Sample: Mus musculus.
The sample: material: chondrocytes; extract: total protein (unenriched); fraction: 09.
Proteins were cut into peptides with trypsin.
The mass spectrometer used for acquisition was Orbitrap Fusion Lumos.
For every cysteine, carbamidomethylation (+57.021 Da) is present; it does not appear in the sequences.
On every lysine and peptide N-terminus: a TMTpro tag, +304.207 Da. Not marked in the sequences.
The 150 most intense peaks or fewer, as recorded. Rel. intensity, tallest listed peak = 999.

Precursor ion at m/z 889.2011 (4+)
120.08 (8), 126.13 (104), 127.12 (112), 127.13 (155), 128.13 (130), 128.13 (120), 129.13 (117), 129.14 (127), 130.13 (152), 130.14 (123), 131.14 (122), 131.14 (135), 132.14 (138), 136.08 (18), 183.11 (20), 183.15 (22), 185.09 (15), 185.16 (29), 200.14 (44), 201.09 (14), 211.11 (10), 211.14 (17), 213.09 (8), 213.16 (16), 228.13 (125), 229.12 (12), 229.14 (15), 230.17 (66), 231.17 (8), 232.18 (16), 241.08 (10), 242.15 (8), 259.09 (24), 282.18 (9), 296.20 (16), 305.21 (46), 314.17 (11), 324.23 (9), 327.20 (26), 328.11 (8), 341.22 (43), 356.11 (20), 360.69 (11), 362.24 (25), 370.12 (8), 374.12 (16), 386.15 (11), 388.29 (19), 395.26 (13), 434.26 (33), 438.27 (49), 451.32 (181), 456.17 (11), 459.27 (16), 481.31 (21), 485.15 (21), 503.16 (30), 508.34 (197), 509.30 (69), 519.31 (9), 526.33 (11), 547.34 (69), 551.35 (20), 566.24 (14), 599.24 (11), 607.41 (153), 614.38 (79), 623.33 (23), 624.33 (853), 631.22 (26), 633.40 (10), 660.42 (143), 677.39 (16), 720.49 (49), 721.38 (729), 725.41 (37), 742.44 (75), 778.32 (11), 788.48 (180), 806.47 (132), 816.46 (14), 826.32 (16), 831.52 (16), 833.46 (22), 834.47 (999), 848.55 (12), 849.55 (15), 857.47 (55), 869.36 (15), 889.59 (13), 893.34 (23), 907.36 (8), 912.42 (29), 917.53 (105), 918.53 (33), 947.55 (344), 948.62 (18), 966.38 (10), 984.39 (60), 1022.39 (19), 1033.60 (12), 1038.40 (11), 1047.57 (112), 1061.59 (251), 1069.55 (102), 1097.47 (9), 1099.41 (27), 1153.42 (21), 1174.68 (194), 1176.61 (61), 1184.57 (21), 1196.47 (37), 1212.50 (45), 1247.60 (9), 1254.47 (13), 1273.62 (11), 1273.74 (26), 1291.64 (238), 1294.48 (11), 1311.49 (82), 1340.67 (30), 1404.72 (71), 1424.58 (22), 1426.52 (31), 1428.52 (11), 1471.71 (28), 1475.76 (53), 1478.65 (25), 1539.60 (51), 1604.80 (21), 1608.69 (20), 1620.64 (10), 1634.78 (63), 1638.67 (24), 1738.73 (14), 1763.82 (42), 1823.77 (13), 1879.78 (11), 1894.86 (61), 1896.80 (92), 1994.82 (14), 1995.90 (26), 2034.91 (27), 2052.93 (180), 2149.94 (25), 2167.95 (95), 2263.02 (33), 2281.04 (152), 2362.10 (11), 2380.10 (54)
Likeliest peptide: GFDPLLNLVLDGTMEYMRDPDDQYK
How sure: confident, 99%
Close rivals: none found
PTMs: only the fixed ones | Molecular formula: C146[13C]14H247N33[15N]4O49S2 | Precursor error: -0.4 ppm | Bond coverage: 24 of 24 | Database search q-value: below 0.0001 | Protein: U6 snRNA-associated Sm-like protein LSm7 (Lsm7, Q9CQQ8) | Residues: 39-63 | Species: Mus musculus | Precursor neutral mass: 3552.775 Da
Assigned peaks: 120.08 Imm-F; 126.13 reporter ion; 127.12 reporter ion; 127.13 reporter ion; 128.13 reporter ion; 128.13 reporter ion; 129.13 reporter ion; 129.14 reporter ion; 130.13 reporter ion; 130.14 reporter ion; 131.14 reporter ion; 131.14 reporter ion; 132.14 reporter ion; 136.08 Imm-Y; 183.15 PL-CO internal; 185.09 DP-CO internal; 185.16 LV-CO internal; 200.14 LN-CO internal; 211.14 PL internal; 213.09 DP internal; 213.16 LV internal; 228.13 LN internal; 229.12 LD internal; 229.14 LN internal isotope; 305.21 whole tag; 324.23 PLL internal; 327.20 NLV internal; 328.11 DPD internal; 341.22 LLN internal; 362.24 b1+; 438.27 PLLN internal; 451.32 y1+; 456.17 PDDQ internal; 481.31 a2+; 509.30 b2+; 551.35 PLLNL internal; 566.24 YMRD internal; 614.38 y2+; 624.33 b3+; 721.38 b4+; 725.41 y3-NH3+; 742.44 y3+; 806.47 a5+; 816.46 b5-H2O+; 834.47 b5+; 857.47 y4+; 947.55 b6+; 1033.60 a7+; 1061.59 b7+; 1069.55 y6+; 1174.68 b8+; 1176.61 b18-H2O++; 1184.57 y7+; 1273.74 b9+; 1291.64 b20++; 1340.67 y8+; 1471.71 y9+; 1634.78 y10+; 1763.82 y11+; 1894.86 y12+; 1995.90 y13+; 2034.91 y14-H2O+; 2052.93 y14+; 2149.94 y15-H2O+; 2167.95 y15+; 2263.02 y16-H2O+; 2281.04 y16+; 2362.10 y17-H2O+; 2380.10 y17+